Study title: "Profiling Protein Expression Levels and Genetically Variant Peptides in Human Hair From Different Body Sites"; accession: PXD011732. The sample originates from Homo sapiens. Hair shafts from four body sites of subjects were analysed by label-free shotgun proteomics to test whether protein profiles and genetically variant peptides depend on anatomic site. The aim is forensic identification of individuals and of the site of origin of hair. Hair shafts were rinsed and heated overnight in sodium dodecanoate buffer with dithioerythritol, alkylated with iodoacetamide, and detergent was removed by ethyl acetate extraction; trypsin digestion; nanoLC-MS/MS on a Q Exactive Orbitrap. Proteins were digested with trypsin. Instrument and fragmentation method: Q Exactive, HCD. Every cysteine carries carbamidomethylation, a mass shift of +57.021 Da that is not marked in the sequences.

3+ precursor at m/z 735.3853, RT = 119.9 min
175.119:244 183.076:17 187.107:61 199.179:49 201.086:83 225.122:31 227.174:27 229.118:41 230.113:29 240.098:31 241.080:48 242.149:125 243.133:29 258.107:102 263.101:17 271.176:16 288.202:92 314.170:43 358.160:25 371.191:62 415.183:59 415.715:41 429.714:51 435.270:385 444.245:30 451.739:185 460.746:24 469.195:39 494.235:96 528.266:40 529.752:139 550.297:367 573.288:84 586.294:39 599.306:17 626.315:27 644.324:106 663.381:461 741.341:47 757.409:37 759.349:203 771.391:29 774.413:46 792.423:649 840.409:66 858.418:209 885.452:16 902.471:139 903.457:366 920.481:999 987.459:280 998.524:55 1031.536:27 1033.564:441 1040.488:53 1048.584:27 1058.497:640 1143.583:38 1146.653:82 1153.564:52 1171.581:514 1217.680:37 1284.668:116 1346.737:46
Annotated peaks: y1 = 175.12, internal EA-H2O = 183.08, internal LI-CO = 199.18, internal EA = 201.09, internal LE-H2O = 225.12, internal LI = 227.17, internal DL = 229.12, internal QE-CO = 230.11, internal QE-H2O = 240.10, internal IQ = 242.15, internal LE = 243.13, internal QE = 258.11, internal DF = 263.10, y2-NH3 = 271.18, y2 = 288.20, internal LEA = 314.17, internal DLE = 358.16, internal IQE = 371.19, internal EAN(deam)V = 415.18, b8^2 = 429.71, y3 = 435.27, b4 = 444.25, y7-H2O^2 = 451.74, y7^2 = 460.75, b9^2 = 494.24, b10^2 = 529.75, y4 = 550.30, b5 = 573.29, b11^2 = 586.29, b6-H2O = 626.32, b6 = 644.32, y5 = 663.38, b7-H2O = 741.34, b7 = 759.35, b14^2 = 771.39, y6-H2O = 774.41, y6 = 792.42, b8-H2O = 840.41, b8 = 858.42, y7-H2O = 902.47, y7-NH3 = 903.46, y7 = 920.48, b9 = 987.46, y8 = 1033.56, b10-H2O = 1040.49, b10 = 1058.50, a11 = 1143.58, y9 = 1146.65, b11-H2O = 1153.56, b11 = 1171.58, y10 = 1217.68, b12 = 1284.67, y11 = 1346.74
Proposed peptides:
1. KSDLEAN(deam)VEALIQEIDFLR (0.99)
Calculated monoisotopic mass: 2203.1372 Da
Intensity explained: 95%
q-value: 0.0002
Precursor neutral mass: 2203.134 Da
Residues the ladder does not order: K1-L4